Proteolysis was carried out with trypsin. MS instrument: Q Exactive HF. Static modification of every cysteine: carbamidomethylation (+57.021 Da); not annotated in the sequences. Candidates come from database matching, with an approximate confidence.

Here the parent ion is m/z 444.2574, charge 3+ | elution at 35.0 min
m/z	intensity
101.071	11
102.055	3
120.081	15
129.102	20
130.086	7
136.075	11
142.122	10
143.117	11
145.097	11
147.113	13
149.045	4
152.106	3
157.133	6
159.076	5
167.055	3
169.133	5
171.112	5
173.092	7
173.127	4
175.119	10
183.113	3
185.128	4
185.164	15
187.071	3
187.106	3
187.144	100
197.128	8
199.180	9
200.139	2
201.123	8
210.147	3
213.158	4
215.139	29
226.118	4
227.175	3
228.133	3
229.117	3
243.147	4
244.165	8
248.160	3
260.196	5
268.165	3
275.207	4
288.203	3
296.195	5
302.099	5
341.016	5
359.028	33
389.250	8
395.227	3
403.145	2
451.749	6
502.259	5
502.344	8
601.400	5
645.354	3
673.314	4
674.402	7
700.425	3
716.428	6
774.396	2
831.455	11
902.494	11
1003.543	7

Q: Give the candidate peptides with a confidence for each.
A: TLLTADDVLNKK
ID confidence: confident

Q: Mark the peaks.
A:
mz,ion
147.113,y1
275.207,y2
389.250,y3
601.400,y5
716.428,y6
831.455,y7
902.494,y8
451.749,y8^2
1003.543,y9
215.139,b2
129.102,y1-H2O
130.086,y1-NH3
197.128,b2-H2O
187.144,a2
145.097,internal-TA-CO
159.076,internal-AD-CO
173.092,internal-TA
185.164,internal-VL-CO
187.071,internal-AD
199.180,internal-LL-CO
200.139,internal-LN-CO
213.158,internal-VL
227.175,internal-LL
228.133,internal-LN
243.147,internal-NK
302.099,internal-ADD
403.145,internal-TADD

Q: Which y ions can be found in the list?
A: y1, y2, y3, y5, y6, y7, y8 and y9.

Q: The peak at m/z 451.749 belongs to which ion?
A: m/z 451.749 is y8^2: the last 8 residues (ADDVLNKK), charge 2+.

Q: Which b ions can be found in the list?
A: b2.

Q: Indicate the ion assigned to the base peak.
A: m/z 187.144 = a2; the first 2 residues (TL), charge 1+, minus CO.